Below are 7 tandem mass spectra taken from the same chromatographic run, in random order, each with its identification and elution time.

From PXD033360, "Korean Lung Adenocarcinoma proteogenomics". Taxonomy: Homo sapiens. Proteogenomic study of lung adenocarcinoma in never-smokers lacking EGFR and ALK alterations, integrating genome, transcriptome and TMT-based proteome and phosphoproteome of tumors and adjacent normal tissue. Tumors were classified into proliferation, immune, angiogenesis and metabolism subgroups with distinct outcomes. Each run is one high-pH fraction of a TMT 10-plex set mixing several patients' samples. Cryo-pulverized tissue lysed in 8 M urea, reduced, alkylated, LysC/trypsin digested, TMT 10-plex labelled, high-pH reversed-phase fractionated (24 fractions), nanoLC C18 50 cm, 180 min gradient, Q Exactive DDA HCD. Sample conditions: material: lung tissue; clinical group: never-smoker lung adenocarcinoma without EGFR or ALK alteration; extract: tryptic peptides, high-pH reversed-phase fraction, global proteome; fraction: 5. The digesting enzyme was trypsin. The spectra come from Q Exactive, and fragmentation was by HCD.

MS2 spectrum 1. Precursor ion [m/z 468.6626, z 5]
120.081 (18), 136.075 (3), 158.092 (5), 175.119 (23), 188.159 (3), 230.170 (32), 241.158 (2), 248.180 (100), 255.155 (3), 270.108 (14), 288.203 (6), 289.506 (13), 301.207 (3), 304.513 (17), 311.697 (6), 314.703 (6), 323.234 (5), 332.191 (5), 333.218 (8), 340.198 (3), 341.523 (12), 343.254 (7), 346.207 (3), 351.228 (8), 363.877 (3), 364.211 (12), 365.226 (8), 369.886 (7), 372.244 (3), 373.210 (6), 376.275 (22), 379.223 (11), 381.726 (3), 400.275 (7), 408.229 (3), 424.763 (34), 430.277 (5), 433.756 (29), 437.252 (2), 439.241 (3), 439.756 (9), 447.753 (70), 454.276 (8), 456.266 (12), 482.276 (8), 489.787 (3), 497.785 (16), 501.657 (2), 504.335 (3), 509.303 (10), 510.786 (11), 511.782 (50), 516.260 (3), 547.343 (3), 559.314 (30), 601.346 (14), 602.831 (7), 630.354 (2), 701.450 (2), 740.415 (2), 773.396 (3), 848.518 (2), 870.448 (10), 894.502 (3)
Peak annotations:
ion	m/z
y_1 +K(+229.16)	376.275
y_4 +PN(+0.98)L	701.450
y_4^2+	351.228
y_5 +F	848.518
y_5^2+	424.763
y_6^2+ +D	482.276
y_7^2+ +G	510.786
y_8^2+ +P	559.314
y_9^2+ +S	602.831
b_1 +(+229.16)-I	343.254
b_3^2+ +ER	314.703
b_4^2+ +E	379.223
b_5 +H	894.502
b_5^2+	447.753
b_6^2+ +Q	511.782
b_6^3+	341.523
b_8^3+ +IS	408.229
b_4-17	740.415
b_5-17^2+	439.241
int(PGD)	270.108
immonium F	120.081
cleaved tag	230.170
Possible identities: {"(+229.16)-IEREHQISPGDFPN(+0.98)LK(+229.16)": 0.85}
tR = 111.3 min

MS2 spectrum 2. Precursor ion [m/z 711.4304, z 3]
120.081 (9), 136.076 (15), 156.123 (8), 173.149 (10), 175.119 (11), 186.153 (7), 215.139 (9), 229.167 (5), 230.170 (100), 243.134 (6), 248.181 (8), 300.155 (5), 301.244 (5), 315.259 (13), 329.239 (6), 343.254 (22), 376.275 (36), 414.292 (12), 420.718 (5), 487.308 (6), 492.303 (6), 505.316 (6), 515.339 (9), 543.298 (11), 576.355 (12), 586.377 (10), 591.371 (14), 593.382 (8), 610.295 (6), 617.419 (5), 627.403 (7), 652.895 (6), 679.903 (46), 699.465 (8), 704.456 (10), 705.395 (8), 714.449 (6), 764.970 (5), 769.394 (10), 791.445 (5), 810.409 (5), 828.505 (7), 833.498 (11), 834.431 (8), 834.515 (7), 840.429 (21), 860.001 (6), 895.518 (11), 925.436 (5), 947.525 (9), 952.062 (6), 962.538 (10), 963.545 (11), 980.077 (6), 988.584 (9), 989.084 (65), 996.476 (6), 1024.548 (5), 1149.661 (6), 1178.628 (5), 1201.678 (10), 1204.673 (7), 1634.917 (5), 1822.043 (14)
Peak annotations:
ion	m/z
y_1 +K(+229.16)	376.275
y_2 +E	505.316
y_3 +A	576.355
y_4 +E	705.395
y_6 +LE	947.525
y_7^2+ +K(+229.16)	652.895
y_11^2+	860.001
y_12^2+ +A	895.518
b_1 +(+229.16)-L	343.254
b_2 +A	414.292
b_3 +T	515.339
b_4 +A	586.377
b_5 +L	699.465
b_6 +Q(+0.98)	828.505
b_7^2+ +K(+229.16)	593.382
b_9^2+ +LE	714.449
y_2-18	487.308
a_1	315.259
cleaved tag	230.170
Possible identities: {"(+229.16)-LATALQ(+0.98)K(+229.16)LEEAEK(+229.16)": 0.99}
tR = 159.4 min

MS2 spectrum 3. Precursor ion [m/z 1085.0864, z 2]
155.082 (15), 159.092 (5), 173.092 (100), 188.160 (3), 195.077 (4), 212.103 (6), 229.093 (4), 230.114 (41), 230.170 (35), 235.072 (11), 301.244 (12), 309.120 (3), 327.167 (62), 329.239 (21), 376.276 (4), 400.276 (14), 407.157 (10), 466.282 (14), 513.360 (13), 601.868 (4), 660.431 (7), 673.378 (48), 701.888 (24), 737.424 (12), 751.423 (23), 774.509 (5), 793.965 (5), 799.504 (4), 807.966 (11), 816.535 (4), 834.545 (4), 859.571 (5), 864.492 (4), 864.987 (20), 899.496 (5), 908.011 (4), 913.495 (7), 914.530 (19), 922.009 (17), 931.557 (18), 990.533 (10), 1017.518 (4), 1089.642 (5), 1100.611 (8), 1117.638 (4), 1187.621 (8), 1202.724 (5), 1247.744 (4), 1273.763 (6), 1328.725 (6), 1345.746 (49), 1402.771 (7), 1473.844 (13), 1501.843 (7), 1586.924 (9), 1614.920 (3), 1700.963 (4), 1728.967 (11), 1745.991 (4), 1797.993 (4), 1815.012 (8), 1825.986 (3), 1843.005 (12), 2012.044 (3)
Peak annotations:
ion	m/z
y_2 +PG	173.092
y_3 +G	230.114
y_4 +P	327.167
b_1 +(+229.16)-V	329.239
b_2 +A	400.276
b_3 +L	513.360
b_4 +F	660.431
b_5 +R	816.535
b_6 +D	931.557
b_7 +W	1117.638
b_9 +ID	1345.746
b_9^2+	673.378
b_10 +G	1402.771
b_10^2+	701.888
b_11 +V	1501.843
b_11^2+	751.423
b_12 +L	1614.920
b_12^2+	807.966
b_13 +N	1728.967
b_13^2+	864.987
b_14 +N	1843.005
b_14^2+	922.009
y_2-18	155.082
y_3-18	212.103
b_5-17	799.504
b_6-17	914.530
b_7-17	1100.611
b_9-17	1328.725
b_14-17	1825.986
b_14-17^2+	913.495
b_16-17^2+	990.533
a_1	301.244
a_7	1089.642
a_11	1473.844
a_12	1586.924
a_13	1700.963
a_14	1815.012
int(NN)	229.093
immonium W	159.092
cleaved tag	230.170
Possible identities: {"(+229.16)-VALFRDWIDGVLNNPGPG": 0.99}
tR = 179.4 min

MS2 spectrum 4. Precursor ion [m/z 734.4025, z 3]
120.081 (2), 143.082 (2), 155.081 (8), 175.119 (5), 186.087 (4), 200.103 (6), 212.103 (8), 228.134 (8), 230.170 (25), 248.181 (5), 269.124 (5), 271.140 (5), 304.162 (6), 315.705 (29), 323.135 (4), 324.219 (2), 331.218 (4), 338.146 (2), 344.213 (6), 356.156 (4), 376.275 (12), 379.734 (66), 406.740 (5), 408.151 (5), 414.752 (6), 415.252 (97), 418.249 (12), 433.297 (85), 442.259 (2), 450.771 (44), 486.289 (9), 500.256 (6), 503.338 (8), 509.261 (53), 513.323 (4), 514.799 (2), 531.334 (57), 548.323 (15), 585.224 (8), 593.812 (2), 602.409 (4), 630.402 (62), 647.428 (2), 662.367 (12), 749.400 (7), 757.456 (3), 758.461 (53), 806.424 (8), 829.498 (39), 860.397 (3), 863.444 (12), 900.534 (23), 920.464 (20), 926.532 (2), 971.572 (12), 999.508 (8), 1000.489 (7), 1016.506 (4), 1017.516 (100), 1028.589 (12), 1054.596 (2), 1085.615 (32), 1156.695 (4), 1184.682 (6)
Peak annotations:
ion	m/z
y_1 +K(+229.16)	376.275
y_2 +G	433.297
y_3 +N(+0.98)	548.323
y_4 +N	662.367
y_5 +S	749.400
y_6 +G	806.424
y_7 +G	863.444
y_8 +G	920.464
y_9 +P	1017.516
y_9^2+	509.261
b_1 +(+229.16)-T	331.218
b_2 +S	418.249
b_3 +I	531.334
b_4 +V	630.402
b_5 +Q	758.461
b_6 +A	829.498
b_7 +A	900.534
b_8 +A	971.572
b_9 +G	1028.589
b_10 +G	1085.615
b_11 +V	1184.682
y_9-18	999.508
y_9-17	1000.489
y_9-18^2+	500.256
b_3-18	513.323
a_3	503.338
a_4	602.409
a_11	1156.695
int(AA)	143.082
int(PG)	155.081
int(AGG)	186.087
int(QA)	200.103
int(PGG)	212.103
int(VQ)	228.134
int(PGGG)	269.124
int(QAA)	271.140
int(PGGGS)	356.156
cleaved tag	230.170
Possible identities: {"(+229.16)-TSIVQAAAGGVPGGGSNN(+0.98)GK(+229.16)": 0.99}
tR = 125.3 min

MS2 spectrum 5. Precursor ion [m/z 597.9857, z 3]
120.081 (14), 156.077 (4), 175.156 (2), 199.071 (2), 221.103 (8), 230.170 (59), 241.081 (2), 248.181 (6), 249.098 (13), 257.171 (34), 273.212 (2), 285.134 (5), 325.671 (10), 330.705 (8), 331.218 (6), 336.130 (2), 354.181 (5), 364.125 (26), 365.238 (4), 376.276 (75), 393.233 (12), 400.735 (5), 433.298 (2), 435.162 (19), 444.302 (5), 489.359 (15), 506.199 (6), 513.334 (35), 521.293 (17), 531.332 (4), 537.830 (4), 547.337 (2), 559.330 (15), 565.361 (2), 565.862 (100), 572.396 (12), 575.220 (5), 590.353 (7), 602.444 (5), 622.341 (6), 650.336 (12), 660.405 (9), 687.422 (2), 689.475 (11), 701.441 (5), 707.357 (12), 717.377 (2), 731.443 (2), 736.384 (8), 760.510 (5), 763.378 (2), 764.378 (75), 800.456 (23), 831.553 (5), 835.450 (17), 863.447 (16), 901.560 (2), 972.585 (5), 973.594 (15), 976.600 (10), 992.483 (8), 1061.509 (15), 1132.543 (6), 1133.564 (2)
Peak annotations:
ion	m/z
y_1 +K(+229.16)	376.276
y_2 +H	513.334
y_2^2+	257.171
y_3 +F	660.405
y_3^2+	330.705
y_4 +A	731.443
y_5 +S(-18.01)	800.456
y_5^2+	400.735
b_1 +(+229.16)-Y	393.233
b_2 +Q	521.293
b_3 +E	650.336
b_4 +G	707.357
b_5 +G	764.378
b_6 +V	863.447
b_7 +E	992.483
b_8 +S(-18.01)	1061.509
b_9 +A	1132.543
a_1	365.238
a_3	622.341
a_5	736.384
a_6	835.450
int(ES(-18.01))	199.071
int(FH)	285.134
immonium F	120.081
cleaved tag	230.170
Possible identities: {"(+229.16)-YQEGGVES(-18.01)AFHK(+229.16)": 0.90}
tR = 112.9 min

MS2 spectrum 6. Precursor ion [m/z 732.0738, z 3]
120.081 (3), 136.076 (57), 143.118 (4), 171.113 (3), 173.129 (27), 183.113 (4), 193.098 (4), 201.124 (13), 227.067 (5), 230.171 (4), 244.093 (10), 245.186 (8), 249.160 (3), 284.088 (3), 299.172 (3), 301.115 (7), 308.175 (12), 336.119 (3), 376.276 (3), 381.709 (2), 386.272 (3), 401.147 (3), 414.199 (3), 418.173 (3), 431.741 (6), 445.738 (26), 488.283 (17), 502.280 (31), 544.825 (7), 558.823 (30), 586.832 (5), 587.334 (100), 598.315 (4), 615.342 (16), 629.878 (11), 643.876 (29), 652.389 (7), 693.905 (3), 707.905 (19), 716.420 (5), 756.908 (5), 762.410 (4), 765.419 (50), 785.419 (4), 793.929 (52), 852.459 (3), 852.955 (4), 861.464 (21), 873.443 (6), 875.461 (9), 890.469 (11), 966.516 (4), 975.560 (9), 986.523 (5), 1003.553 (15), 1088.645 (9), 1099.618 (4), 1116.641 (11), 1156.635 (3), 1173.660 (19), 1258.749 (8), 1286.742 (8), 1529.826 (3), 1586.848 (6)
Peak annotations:
ion	m/z
y_2 +LL	245.186
b_1 +(+229.16)-R	386.272
b_3 +ND	615.342
b_3^2+	308.175
b_4 +F	762.410
b_4^2+	381.709
b_5 +Q	890.469
b_5^2+	445.738
b_6 +L	1003.553
b_6^2+	502.280
b_7 +I	1116.641
b_7^2+	558.823
b_8 +G	1173.660
b_8^2+	587.334
b_9 +I	1286.742
b_9^2+	643.876
b_10^2+ +Q	707.905
b_11 +D	1529.826
b_11^2+	765.419
b_12 +G	1586.848
b_12^2+	793.929
b_13^2+ +Y	875.461
b_3-17	598.315
b_3-18^2+	299.172
b_5-17	873.443
b_6-17	986.523
b_7-17	1099.618
b_8-17	1156.635
b_11-17^2+	756.908
b_12-17^2+	785.419
b_15-18^2+	966.516
a_6	975.560
a_7	1088.645
a_9	1258.749
int(IG-28)	143.118
int(IG)	171.113
int(LS-28)	173.129
int(LS-18)	183.113
int(LS)	201.124
int(QD)	244.093
int(QDG)	301.115
int(DGY)	336.119
int(GIQD)	414.199
immonium F	120.081
immonium Y	136.076
cleaved tag	230.171
Possible identities: {"(+229.16)-RNDFQLIGIQDGYLSLL": 0.99}
tR = 177.7 min

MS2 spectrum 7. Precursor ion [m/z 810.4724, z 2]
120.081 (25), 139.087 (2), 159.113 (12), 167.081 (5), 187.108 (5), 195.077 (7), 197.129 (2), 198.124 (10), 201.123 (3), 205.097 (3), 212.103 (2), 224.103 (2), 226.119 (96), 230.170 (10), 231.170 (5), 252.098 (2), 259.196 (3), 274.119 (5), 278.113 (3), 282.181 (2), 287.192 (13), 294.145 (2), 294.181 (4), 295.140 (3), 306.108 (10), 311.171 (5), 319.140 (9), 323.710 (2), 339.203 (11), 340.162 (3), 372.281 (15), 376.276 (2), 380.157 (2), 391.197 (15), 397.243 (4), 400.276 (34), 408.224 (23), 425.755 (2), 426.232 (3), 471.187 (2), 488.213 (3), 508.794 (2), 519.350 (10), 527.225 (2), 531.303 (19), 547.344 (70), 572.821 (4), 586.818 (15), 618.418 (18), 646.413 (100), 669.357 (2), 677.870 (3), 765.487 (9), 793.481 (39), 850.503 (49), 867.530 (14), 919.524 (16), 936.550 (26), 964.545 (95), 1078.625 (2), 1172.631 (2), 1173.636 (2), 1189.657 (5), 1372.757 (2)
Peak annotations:
ion	m/z
y_2 +VI	231.170
b_1 +(+229.16)-G	287.192
b_2 +I	400.276
b_3 +F	547.344
b_4 +V	646.413
b_5 +F	793.481
b_6 +G	850.503
b_7 +N	964.545
b_9 +PQ	1189.657
b_9-17	1172.631
b_11-17	1372.757
a_1	259.196
a_2	372.281
a_3	519.350
a_4	618.418
a_5	765.487
a_7	936.550
int(SV-28)	159.113
int(SV)	187.108
int(PQ-28)	198.124
int(LS)	201.123
int(FG)	205.097
int(NP)	212.103
int(PQ)	226.119
int(FGN)	319.140
int(PQL)	339.203
int(NPQ)	340.162
int(PQLS)	426.232
immonium F	120.081
cleaved tag	230.170
b_9-17 isotope	1173.636
Possible identities: {"(+229.16)-GIFVFGNPQLSVI": 0.99}
tR = 180.4 min